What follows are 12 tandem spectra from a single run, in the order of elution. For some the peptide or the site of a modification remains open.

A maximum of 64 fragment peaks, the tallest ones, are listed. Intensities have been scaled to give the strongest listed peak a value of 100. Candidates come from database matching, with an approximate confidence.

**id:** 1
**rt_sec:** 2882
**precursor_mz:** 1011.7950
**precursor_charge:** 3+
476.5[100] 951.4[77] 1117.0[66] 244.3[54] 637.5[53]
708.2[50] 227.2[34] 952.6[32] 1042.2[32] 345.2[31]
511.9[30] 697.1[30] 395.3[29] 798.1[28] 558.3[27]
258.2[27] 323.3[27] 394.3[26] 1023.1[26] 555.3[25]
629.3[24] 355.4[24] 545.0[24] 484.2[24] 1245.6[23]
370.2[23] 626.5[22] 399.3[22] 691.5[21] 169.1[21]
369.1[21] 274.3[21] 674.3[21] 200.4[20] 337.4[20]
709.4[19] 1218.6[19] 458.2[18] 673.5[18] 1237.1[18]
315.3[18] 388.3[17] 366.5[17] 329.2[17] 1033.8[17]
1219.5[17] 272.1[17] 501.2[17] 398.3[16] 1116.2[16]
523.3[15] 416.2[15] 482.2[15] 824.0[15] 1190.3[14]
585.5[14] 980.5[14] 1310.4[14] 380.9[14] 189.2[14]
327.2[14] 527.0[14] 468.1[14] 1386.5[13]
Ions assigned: -
Candidate sequences: unknown

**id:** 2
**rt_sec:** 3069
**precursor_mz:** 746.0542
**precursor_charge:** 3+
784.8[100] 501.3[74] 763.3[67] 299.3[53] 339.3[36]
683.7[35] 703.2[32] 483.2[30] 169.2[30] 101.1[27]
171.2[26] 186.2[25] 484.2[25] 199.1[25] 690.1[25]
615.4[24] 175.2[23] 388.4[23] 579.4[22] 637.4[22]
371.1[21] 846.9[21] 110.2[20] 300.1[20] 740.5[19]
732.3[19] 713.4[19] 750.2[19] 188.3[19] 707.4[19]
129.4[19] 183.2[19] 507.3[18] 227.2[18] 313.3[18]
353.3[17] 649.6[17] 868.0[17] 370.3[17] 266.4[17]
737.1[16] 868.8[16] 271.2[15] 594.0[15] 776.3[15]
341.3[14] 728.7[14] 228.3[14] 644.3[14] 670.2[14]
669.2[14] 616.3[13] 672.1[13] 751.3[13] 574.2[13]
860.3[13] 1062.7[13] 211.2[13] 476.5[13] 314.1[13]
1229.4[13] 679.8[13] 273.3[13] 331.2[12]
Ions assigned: 175.2: y1 +R, 637.4: y4 +YQK(carb), 615.4: y9^2, 784.8: y12^2 +PLQ, 171.2: b2 +LG, 299.3: b3 +Q, 501.3: b5 +SD, 271.2: a3, 110.2: Imm-H
Candidate sequences:
1. LGQSDPAPLQHQVDIYQK(carb)R (tentative)

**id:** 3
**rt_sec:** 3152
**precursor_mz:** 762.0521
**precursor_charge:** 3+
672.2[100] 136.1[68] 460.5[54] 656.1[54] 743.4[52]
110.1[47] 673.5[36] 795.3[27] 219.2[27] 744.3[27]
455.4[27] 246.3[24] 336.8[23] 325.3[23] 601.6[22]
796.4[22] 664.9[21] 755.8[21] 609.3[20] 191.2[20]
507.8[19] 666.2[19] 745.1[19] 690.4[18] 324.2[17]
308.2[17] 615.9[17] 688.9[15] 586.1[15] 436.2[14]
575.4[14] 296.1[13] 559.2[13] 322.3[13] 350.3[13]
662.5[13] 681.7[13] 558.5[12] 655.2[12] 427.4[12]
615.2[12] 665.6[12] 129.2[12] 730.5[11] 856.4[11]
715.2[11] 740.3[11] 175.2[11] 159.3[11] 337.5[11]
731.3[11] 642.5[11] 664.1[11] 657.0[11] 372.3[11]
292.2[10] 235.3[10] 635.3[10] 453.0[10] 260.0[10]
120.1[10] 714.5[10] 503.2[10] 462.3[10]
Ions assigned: 175.2: y1 +R, 460.5: y4 +TSP, 575.4: y5 +D, 672.2: y6 +P, 743.4: y7 +A, 856.4: y8 +I, 681.7: y13^2, 308.2: b3 +SGY, 436.2: b4 +Q, 635.3: b6 +QA, 664.9: b13^2, 714.5: b14^2 +V, 656.1: b13-H2O^2, 110.1: Imm-H, 136.1: Imm-Y, 744.3: y7 13C
Candidate sequences:
1. SGYQQAASEHGLVVIAPDTSPR with an M+1 precursor (fairly confident)
Modified residues: none

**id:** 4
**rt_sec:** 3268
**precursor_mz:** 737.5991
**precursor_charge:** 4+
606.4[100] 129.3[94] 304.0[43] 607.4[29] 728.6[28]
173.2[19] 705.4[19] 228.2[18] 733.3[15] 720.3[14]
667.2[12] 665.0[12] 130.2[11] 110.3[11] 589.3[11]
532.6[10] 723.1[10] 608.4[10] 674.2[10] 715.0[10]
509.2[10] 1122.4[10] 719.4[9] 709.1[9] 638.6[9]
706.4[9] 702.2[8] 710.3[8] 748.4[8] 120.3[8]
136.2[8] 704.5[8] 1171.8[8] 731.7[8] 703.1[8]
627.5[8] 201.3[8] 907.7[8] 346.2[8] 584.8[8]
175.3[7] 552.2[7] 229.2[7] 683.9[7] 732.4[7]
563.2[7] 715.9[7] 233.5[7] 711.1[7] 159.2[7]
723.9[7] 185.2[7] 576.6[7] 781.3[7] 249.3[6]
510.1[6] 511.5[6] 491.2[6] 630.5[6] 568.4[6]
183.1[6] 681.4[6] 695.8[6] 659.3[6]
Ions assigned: 175.3: y1 +R, 346.2: y3 +GN, 509.2: y4 +Y, 606.4: y5 +P, 304.0: y5^2, 705.4: y6 +V, 228.2: b2 +VK, 563.2: b5 +PTH, 638.6: b15^3, 748.4: b18^3 +DTL, 491.2: y4-H2O, 589.3: y5-NH3, 110.3: Imm-H, 120.3: Imm-F, 136.2: Imm-Y, 159.2: Imm-W, 607.4: y5 13C, 706.4: y6 13C
Candidate sequences:
1. VKPTHTMVNC(cam)WFC(cam)NHDTLVPYGNR with an M+1 precursor (fairly confident)
2. VKPTHTMVNC(cam)WFC(cam)N(deam)HDTLVPYGNR (doubtful)
Modified residues: carbamidomethylation on C10 and carbamidomethylation on C13

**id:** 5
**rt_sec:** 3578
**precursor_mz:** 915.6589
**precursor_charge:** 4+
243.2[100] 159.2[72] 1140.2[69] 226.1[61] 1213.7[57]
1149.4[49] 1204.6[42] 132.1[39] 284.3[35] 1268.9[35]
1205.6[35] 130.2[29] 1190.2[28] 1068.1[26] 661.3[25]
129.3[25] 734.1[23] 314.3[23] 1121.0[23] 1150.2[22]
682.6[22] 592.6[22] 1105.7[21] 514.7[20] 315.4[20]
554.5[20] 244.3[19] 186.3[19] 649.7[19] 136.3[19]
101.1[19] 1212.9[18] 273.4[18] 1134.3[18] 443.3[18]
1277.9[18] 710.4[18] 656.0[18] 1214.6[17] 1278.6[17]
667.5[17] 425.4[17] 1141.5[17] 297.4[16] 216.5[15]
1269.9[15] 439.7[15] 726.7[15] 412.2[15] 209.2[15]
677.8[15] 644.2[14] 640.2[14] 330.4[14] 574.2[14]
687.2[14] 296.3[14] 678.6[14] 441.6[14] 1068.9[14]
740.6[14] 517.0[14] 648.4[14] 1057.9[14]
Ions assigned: 1121.0: y17^2, 1149.4: y18^2 +G, 1213.7: y19^2 +Q, 1277.9: y20^2 +Q, 1140.2: y27^3, 243.2: b2 +NQ, 1204.6: y19-H2O^2, 226.1: b2-NH3, 661.3: b6-NH3, 136.3: Imm-Y, 159.2: Imm-W
Candidate sequences:
1. NQSQGYNQWQQGQFWGQKPWSQ(deam)HYHQGYY (tentative)
2. NQSQGYNQWQQGQFWGQKPWSQHYHQGYY with an M+1 precursor (doubtful)
3. NQSQGYNQWQQGQFWGQKPWSQHYHQ(deam)GYY (doubtful)
4. NQSQGYNQWQQGQ(deam)FWGQKPWSQHYHQGYY (doubtful)

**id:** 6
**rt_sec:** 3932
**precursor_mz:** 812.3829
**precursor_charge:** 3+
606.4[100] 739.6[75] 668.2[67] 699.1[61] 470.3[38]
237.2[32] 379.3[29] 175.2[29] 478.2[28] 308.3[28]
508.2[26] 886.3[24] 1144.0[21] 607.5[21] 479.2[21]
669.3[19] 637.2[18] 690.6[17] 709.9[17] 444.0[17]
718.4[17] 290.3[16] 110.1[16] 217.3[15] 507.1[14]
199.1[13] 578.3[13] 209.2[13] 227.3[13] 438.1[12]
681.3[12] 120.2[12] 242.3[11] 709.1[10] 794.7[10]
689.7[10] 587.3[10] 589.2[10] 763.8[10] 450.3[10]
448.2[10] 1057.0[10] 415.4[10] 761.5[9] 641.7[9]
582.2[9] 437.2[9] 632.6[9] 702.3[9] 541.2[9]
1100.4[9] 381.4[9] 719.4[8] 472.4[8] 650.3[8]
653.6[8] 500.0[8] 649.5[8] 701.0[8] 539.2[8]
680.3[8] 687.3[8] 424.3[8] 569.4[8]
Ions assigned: 175.2: y1 +R, 290.3: y2 +D, 437.2: y3 +F, 508.2: y4 +A, 668.2: y5 +C(cam), 739.6: y6 +A, 886.3: y7 +F, 444.0: y7^2, 680.3: y12^2, 794.7: y14^2 +LD, 237.2: b2 +VH, 308.3: b3 +A, 379.3: b4 +A, 478.2: b5 +V, 606.4: b6 +Q, 424.3: b9^2 +PGS, 582.2: b12^2 +LDS, 718.4: b15^2 +ESG, 650.3: y5-H2O, 209.2: a2, 637.2: y11^2 or b13-H2O^2, 110.1: Imm-H, 120.2: Imm-F, 607.5: b6 13C, 669.3: y5 13C
Candidate sequences:
1. VHAAVQPGSLDSESGIFAC(cam)AFDR with an M+1 precursor (tentative)
2. VHAAVQ(deam)PGSLDSESGIFAC(cam)AFDR (doubtful)

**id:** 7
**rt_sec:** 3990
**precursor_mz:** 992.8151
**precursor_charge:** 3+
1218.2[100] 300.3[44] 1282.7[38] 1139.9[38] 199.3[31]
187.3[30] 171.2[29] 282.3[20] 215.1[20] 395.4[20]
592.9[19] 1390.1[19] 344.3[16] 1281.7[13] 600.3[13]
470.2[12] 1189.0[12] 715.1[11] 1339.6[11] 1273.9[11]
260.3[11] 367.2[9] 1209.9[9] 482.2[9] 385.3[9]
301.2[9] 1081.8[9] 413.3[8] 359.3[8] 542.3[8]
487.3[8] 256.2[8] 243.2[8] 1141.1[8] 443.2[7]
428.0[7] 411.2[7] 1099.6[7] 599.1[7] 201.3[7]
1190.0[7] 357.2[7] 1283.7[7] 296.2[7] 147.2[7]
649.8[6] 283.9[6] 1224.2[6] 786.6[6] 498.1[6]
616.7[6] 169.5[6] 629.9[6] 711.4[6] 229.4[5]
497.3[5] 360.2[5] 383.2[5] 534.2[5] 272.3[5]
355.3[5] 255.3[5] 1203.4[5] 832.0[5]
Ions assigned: 147.2: y1 +K, 260.3: y2 +I, 359.3: y3 +V, 487.3: y4 +Q, 600.3: y5 +L, 1139.9: y20^2, 1218.2: y22^2 +GV, 1282.7: y23^2 +E, 1390.1: y25^2 +TI, 199.3: b2 +VV, 300.3: b3 +T, 413.3: b4 +I, 542.3: b5 +E, 1189.0: b22^2, 243.2: y2-NH3, 470.2: y4-NH3, 1099.6: y10-H2O, 1273.9: y23-H2O^2, 282.3: b3-H2O, 395.4: b4-H2O, 171.2: a2, 272.3: a3, 385.3: a4
Candidate sequences:
1. VVTIEGVDSNMC(cam)C(cam)GTHVSN(deam)LSDLQVIK (doubtful)
2. VVTIEGVDSN(deam)MC(cam)C(cam)GTHVSNLSDLQVIK (doubtful)
3. VVTIEGVDSNMC(cam)C(cam)GTHVSNLSDLQVIK with an M+1 precursor (doubtful)

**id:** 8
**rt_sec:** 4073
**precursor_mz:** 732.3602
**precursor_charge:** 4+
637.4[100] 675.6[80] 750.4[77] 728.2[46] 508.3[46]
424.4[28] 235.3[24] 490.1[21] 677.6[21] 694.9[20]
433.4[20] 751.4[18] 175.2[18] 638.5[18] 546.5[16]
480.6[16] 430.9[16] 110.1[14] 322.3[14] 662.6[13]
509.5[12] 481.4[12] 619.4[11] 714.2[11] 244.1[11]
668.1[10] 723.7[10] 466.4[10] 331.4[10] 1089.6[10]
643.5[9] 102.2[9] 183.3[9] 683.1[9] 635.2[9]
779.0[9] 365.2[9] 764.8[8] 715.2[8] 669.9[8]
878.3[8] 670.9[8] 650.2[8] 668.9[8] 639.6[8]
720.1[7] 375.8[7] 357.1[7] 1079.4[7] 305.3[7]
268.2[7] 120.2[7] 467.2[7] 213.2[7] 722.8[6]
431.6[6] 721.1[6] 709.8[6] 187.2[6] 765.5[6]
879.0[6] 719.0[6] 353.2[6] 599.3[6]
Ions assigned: 175.2: y1 +R, 322.3: y2 +F, 508.3: y3 +W, 637.4: y4 +E, 750.4: y5 +I, 375.8: y5^2, 235.3: b2 +HP, 635.2: b6, 433.4: b8^2 +ET, 546.5: b10^2 +IL, 779.0: b14^2, 305.3: y2-NH3, 619.4: y4-H2O, 728.2: prec-H2O^4, 110.1: Imm-H, 120.2: Imm-F, 509.5: y3 13C, 638.5: y4 13C, 751.4: y5 13C
Candidate sequences:
1. HPNGTQETILLNHTFN(deam)ETQIEWFR (tentative)
2. HPNGTQETILLNHTFNETQIEWFR with an M+1 precursor (doubtful)
3. HPNGTQETILLNHTFNETQ(deam)IEWFR (doubtful)
4. HPNGTQETILLN(deam)HTFNETQIEWFR (doubtful)

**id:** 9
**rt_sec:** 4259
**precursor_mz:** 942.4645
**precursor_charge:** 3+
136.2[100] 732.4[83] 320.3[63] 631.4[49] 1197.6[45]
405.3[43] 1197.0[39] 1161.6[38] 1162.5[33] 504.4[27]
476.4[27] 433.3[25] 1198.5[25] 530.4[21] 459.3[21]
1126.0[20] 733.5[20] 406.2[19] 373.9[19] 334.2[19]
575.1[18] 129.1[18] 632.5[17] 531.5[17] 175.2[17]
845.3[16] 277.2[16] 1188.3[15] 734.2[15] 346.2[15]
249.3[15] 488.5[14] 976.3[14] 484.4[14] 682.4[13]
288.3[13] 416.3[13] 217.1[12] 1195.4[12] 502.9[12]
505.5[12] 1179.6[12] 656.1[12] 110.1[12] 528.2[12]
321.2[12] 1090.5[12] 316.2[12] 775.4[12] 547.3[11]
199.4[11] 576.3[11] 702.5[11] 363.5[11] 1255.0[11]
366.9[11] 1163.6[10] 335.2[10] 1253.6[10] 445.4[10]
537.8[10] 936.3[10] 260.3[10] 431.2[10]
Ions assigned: 175.2: y1 +R, 288.3: y2 +I, 416.3: y3 +Q, 530.4: y4 +N, 631.4: y5 +T, 316.2: y5^2, 732.4: y6 +T, 366.9: y6^2, 1126.0: y19^2, 1161.6: y20^2 +A, 1197.0: y21^2 +A, 1253.6: y22^2 +L, 320.3: b3 +VGY, 433.3: b4 +L, 504.4: b5 +A, 1188.3: y21-H2O^2, 702.5: b13-H2O^2, 129.1: a2, 405.3: a4, 110.1: Imm-H, 136.2: Imm-Y, 505.5: b5 13C, 632.5: y5 13C, 733.5: y6 13C
Candidate sequences:
1. VGYLAASQ(deam)C(cam)FHEGTDVIMLTTNQIR (leaning)
2. VGYLAASQC(cam)FHEGTDVIMLTTNQIR with an M+1 precursor (doubtful)

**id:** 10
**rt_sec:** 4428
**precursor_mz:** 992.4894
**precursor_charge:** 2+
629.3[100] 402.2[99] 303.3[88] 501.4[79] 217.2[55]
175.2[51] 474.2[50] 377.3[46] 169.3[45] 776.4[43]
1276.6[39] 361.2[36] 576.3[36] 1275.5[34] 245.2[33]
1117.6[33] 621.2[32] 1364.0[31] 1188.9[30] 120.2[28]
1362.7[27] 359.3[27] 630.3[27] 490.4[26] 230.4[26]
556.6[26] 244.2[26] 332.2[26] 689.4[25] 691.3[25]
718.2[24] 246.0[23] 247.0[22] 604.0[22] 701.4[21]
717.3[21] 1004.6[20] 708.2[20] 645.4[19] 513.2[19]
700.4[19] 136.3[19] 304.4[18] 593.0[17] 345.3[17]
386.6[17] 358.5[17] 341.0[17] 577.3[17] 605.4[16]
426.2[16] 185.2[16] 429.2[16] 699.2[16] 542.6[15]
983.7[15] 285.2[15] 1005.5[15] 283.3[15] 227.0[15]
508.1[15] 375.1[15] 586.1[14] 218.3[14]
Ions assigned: 175.2: y1 +R, 303.3: y2 +Q, 402.2: y3 +V, 501.4: y4 +V, 629.3: y5 +Q, 776.4: y6 +F, 1004.6: y8 +NN, 1117.6: y9 +L, 1188.9: y10 +A, 1275.5: y11 +S, 1362.7: y12 +S, 245.2: b2 +LM, 359.3: b3 +N, 474.2: b4 +D, 621.2: b5 +F, 708.2: b6 +S, 285.2: y2-H2O, 227.0: b2-H2O, 341.0: b3-H2O, 691.3: b6-NH3, 217.2: a2, 120.2: Imm-F, 630.3: y5 13C, 1005.5: y8 13C
Candidate sequences:
1. LMNDFSSALNNFQVVQR with an M+1 precursor (fairly confident)
Modified residues: none

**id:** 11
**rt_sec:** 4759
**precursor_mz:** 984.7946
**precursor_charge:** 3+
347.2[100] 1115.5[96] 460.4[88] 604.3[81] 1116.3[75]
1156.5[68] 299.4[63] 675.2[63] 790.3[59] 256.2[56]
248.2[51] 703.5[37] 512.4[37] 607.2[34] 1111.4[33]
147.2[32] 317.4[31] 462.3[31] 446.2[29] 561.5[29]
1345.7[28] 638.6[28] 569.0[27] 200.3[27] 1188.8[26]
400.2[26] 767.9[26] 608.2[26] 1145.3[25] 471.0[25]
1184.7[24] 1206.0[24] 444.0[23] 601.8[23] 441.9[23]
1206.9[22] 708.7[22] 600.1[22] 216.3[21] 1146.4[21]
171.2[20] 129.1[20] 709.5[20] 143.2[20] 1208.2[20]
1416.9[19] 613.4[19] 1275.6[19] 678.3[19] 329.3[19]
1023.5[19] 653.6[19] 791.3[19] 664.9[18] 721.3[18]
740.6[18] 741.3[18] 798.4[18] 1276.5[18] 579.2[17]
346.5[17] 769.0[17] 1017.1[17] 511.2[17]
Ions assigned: 147.2: y1 +K, 317.4: y3 +GL, 446.2: y4 +E, 561.5: y5 +D, 675.2: y6 +N, 790.3: y7 +D, 1345.7: y12, 1416.9: y13 +A, 248.2: b2 +SC(cam), 347.2: b3 +V, 460.4: b4 +L, 607.2: b5 +F, 721.3: b6 +N, 1023.5: b9 +C(cam)AA, 512.4: b9^2, 129.1: y1-H2O, 299.4: y3-H2O, 329.3: b3-H2O, 703.5: b13-H2O^2 or b6-H2O, 791.3: y7 13C
Candidate sequences:
1. SC(cam)VLFNC(cam)AALASQ(deam)IAAEQNLDNDEGLK (tentative)
2. SC(cam)VLFNC(cam)AALASQIAAEQ(deam)NLDNDEGLK (doubtful)
3. SC(cam)VLFNC(cam)AALASQIAAEQNLDNDEGLK with an M+1 precursor (doubtful)
4. SC(cam)VLFNC(cam)AALASQIAAEQN(deam)LDNDEGLK (doubtful)

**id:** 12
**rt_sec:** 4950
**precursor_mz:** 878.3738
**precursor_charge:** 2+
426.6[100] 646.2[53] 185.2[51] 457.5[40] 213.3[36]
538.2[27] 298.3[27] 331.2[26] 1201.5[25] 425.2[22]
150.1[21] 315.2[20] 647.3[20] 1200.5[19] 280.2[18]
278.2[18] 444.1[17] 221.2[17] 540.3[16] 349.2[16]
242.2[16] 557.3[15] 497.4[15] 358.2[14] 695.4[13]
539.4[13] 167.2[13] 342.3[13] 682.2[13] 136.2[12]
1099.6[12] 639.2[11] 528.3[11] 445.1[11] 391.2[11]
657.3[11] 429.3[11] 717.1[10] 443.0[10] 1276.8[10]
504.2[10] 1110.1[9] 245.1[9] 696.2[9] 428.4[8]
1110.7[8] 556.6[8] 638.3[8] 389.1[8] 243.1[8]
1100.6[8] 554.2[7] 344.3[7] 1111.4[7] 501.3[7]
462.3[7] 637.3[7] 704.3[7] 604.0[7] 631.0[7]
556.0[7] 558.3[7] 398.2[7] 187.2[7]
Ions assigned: 150.1: y1 +M, 221.2: y2 +A, 349.2: y3 +Q, 462.3: y4 +L, 646.2: y6 +PS, 315.2: b2 +QW, 444.1: b3 +E, 557.3: b4 +I, 331.2: y3-H2O, 298.3: b2-NH3, 540.3: b4-NH3, 136.2: Imm-Y, 558.3: b4 13C, 647.3: y6 13C
Candidate sequences:
1. QWEIC(cam)DDYPSLQAM (confident)
Modified residues: carbamidomethylation on C5 | Mass error: +2.9 ppm

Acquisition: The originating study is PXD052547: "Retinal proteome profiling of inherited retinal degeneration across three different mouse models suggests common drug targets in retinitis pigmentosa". Material from Mus musculus was analysed. The sample: material: retina; genotype: RhoP23H/WT heterozygous; health: retinitis pigmentosa model (autosomal dominant). Digestion was done with trypsin. Spectra were acquired by HCD fragmentation; the instrument was Orbitrap Fusion Lumos. Low-resolution MS/MS; allow 0.5 m/z on fragment masses.